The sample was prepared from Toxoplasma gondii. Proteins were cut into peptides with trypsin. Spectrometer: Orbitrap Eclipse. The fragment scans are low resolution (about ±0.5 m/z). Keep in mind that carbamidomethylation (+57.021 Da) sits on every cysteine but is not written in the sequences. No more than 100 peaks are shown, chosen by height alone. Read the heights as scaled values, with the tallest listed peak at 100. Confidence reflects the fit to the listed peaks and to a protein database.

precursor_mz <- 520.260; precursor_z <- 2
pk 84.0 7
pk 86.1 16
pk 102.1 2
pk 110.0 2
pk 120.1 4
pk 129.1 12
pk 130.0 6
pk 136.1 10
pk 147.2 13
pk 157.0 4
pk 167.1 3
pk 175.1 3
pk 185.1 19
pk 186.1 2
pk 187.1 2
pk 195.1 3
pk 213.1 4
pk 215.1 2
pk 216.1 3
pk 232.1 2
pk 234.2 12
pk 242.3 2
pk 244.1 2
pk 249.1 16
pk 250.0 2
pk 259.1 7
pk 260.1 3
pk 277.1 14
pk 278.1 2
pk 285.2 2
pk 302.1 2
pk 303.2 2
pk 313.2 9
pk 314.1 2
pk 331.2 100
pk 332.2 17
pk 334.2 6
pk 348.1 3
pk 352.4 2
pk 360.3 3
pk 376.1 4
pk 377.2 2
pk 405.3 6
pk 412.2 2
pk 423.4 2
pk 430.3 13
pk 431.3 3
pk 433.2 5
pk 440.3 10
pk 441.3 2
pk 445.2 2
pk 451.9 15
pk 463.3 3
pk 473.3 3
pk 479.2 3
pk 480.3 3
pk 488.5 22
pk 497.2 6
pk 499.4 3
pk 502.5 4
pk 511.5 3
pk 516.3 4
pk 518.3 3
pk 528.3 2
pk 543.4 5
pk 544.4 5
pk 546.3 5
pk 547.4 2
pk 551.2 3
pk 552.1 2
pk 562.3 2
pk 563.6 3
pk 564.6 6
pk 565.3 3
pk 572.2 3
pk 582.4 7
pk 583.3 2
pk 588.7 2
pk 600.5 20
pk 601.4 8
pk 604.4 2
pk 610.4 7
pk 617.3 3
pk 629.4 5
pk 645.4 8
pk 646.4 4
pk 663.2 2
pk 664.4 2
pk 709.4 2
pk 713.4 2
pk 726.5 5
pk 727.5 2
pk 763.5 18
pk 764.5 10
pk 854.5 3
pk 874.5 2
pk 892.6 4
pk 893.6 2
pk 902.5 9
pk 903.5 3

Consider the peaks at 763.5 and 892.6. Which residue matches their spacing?
The separation is 129.1, consistent with glutamate (E) at residue mass 129.0.

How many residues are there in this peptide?
The peptide has 9 residues.

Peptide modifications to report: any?
Yes, modified as follows: oxidation on M1.

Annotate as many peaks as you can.
147.2: y1, 234.2: y2, 331.2: y3, 430.3: y4, 543.4: y5, 600.5: y6, 763.5: y7, 892.6: y8, 277.1: b2, 440.3: b3, 497.2: b4, 610.4: b5, 709.4: b6, 129.1: y1-18, 313.2: y3-18, 582.4: y6-18, 259.1: b2-18, 479.2: b4-18, 120.1: a1, 249.1: a2, 412.2: a3, 86.1: L/I immonium, 136.1: Y immonium, 431.3: y4+i, 441.3: b3+i, 583.3: y6-18+i, 601.4: y6+i, 764.5: y7+i

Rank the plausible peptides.
M[+15.9949]EYGLVPSK, probability 99%

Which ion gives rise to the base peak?
You are looking at y3 at m/z 331.2, which corresponds to the last 3 residues (PSK), charge 1+.